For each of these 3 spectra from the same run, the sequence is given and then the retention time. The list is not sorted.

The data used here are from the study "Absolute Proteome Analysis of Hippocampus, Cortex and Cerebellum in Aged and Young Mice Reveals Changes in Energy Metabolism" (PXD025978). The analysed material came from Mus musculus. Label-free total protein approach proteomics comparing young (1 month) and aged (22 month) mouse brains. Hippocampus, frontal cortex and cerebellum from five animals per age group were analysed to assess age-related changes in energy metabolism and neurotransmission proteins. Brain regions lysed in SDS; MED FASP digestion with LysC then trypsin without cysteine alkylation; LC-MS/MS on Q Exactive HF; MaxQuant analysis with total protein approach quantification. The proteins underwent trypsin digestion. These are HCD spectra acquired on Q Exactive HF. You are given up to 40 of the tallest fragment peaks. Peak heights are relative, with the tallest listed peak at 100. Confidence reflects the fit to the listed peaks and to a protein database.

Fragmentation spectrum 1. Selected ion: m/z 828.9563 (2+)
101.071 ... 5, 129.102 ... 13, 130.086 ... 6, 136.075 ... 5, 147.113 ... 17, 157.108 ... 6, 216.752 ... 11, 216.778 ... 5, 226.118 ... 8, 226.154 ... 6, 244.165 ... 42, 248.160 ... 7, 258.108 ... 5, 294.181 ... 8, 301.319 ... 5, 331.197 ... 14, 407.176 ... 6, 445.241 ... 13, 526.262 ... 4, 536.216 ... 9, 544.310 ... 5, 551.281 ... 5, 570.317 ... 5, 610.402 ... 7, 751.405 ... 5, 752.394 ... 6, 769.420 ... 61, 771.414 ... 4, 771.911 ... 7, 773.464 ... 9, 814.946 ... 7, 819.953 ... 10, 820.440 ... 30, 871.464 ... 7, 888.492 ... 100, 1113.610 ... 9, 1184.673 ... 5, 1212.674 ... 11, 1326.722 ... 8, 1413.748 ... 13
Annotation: 101.071 is imm Q, 129.102 is y1-18, 130.086 is y1-17, 136.075 is imm Y, 147.113 is y1, 226.118 is PQ internal, 226.154 is y2-18, 244.165 is y2, 331.197 is y3, 445.241 is y4, 526.262 is PQVNS internal, 544.310 is y5, 610.402 is b5, 751.405 is y7-18, 752.394 is y7-17, 769.420 is y7, 773.464 is b6, 819.953 is precursor-18^2+, 820.440 is precursor-17^2+, 871.464 is b7-17, 888.492 is b7, 1113.610 is b9, 1184.673 is a10, 1212.674 is b10, 1326.722 is b11, 1413.748 is b12
Suggested sequence: RQVLLYDPQVNSPK, secure, 99%
Elution time: 56.4 minutes

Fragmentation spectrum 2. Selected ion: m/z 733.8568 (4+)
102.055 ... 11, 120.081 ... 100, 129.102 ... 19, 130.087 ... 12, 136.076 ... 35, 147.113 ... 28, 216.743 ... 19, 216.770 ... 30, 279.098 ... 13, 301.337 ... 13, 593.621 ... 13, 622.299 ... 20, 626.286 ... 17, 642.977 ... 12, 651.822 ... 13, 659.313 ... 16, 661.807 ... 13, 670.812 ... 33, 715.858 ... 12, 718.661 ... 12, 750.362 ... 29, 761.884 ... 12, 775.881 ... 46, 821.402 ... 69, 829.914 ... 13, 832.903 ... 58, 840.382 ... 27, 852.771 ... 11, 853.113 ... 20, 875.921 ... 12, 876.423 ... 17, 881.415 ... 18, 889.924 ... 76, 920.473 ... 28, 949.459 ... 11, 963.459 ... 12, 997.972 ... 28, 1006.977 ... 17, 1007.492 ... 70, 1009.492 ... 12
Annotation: 102.055 is a1, 120.081 is imm F, 129.102 is y1-18, 130.087 is y1-17, 147.113 is y1, 593.621 is b15^3+, 622.299 is y5, 626.286 is b5, 661.807 is b11-18^2+, 670.812 is b11^2+, 750.362 is y6, 775.881 is b13^2+, 821.402 is y7, 832.903 is b14^2+, 840.382 is b7, 881.415 is b15-17^2+, 889.924 is b15^2+, 920.473 is y8, 963.459 is b16^2+, 997.972 is b17-18^2+, 1006.977 is b17^2+, 1007.492 is y9
Suggested sequence: ERPQDVDQRESPLNNFSVAQCQLMK, secure, 99%
Elution time: 81.0 minutes

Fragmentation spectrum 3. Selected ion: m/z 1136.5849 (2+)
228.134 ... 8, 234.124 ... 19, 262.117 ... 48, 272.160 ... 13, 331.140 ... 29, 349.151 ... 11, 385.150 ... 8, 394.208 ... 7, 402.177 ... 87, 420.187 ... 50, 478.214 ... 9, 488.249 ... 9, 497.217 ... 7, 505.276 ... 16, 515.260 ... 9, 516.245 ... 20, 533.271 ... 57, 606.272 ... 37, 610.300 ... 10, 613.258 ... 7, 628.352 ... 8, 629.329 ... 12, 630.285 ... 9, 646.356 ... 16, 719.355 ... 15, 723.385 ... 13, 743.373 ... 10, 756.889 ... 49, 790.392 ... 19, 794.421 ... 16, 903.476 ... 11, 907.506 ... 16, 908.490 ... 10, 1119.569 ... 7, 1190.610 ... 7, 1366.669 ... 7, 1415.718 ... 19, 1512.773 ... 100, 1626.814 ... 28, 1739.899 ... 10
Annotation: 228.134 is IN internal, 234.124 is a2, 262.117 is b2, 272.160 is SAI internal, 331.140 is b3-18, 349.151 is b3, 394.208 is PPQA internal, 402.177 is b4-18, 420.187 is b4, 478.214 is y4, 497.217 is PPQAC internal, 505.276 is a5, 515.260 is b5-18, 516.245 is b5-17, 533.271 is b5, 606.272 is y6, 610.300 is PPQACI internal, 629.329 is b6-17, 646.356 is b6, 719.355 is y7, 743.373 is b7-17, 756.889 is y15^2+, 790.392 is y8, 903.476 is y9, 1119.569 is y11, 1190.610 is y12, 1415.718 is y14, 1512.773 is y15, 1626.814 is y16, 1739.899 is y17
Suggested sequence: NFSAIINPPQACILAIGASEDK, secure, 99%
Elution time: 105.0 minutes